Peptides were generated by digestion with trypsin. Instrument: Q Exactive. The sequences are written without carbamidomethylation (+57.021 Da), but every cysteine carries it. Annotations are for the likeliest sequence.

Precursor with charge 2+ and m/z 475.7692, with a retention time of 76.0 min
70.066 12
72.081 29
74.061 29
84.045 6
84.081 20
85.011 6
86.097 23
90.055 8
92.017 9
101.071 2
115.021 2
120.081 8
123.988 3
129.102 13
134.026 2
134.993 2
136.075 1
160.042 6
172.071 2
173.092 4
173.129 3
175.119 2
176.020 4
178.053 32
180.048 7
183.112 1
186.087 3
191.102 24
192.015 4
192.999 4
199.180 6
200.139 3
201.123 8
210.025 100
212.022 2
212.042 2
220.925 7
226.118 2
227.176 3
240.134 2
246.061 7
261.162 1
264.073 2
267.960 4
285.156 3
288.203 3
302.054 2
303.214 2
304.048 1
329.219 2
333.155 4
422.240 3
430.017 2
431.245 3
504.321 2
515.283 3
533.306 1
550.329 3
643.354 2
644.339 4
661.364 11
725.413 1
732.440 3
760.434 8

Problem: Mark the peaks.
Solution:
72.081 → V immonium
74.061 → T immonium
84.045 → Q-NH3 immonium
84.081 → K-NH3 immonium
86.097 → L/I immonium
90.055 → y1
101.071 → Q immonium
120.081 → F immonium
173.092 → y2-H2O
191.102 → y2
285.156 → internal GQV
329.219 → b3
333.155 → internal FGQ
422.240 → b8-H2O²⁺
431.245 → b8²⁺
533.306 → b5
643.354 → b6-H2O
644.339 → b6-NH3
661.364 → b6
732.440 → a7
760.434 → b7

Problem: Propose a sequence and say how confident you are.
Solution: KSLFGQVTA - confident, 99%